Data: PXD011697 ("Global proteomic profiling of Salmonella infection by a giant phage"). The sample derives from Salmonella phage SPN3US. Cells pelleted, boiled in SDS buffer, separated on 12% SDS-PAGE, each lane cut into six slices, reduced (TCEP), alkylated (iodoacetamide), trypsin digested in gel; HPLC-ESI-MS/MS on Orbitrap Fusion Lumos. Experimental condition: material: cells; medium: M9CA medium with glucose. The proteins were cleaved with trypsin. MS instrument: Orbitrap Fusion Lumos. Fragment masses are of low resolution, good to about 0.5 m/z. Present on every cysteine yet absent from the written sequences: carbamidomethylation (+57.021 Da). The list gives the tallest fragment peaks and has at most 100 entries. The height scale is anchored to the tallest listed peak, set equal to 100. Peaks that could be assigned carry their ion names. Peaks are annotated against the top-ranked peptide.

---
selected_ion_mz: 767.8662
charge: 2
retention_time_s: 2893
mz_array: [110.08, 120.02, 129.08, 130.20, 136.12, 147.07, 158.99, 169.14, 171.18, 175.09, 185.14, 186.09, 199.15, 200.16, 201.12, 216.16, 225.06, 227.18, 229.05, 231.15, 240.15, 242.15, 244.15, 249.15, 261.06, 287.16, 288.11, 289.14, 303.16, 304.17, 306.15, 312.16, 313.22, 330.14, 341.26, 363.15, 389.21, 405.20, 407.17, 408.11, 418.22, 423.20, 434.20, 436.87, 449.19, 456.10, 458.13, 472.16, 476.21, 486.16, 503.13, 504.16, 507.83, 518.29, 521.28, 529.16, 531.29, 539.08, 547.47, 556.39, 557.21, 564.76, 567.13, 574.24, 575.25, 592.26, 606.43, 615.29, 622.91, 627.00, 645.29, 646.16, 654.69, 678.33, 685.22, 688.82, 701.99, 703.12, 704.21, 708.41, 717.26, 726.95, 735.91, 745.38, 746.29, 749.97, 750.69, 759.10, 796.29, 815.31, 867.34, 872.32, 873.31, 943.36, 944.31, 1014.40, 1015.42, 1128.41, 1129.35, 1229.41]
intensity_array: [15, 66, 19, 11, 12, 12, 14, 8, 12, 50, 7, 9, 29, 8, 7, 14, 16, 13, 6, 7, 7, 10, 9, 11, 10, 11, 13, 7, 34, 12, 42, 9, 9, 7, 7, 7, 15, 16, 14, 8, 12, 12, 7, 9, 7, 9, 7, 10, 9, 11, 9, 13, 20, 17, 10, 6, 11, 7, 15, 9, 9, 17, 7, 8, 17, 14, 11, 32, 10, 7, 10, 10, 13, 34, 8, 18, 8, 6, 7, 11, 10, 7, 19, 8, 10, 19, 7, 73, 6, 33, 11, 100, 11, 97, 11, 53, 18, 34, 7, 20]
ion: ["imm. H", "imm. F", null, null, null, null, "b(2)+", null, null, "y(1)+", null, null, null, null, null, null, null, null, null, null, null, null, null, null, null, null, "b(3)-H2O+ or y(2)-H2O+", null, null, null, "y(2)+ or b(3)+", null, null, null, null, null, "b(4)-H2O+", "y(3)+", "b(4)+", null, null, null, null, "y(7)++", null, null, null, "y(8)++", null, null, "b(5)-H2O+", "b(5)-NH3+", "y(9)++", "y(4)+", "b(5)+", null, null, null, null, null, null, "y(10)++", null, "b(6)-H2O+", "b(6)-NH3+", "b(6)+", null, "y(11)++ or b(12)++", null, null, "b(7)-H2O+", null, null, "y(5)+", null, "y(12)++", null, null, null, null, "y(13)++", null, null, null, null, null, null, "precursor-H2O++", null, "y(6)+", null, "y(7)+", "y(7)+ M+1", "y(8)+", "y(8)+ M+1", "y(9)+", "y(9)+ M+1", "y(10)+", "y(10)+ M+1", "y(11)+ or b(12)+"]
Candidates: {"TGFTNAAGHCLVMR": "99%"}
Calculated mass: 1533.7181 Da | Mass error: -0.1 ppm | Share of listed intensity explained: 59% | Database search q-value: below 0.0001 | Measured neutral mass: 1533.718 Da | Residues whose order the peaks leave open: F3-T4, V12-M13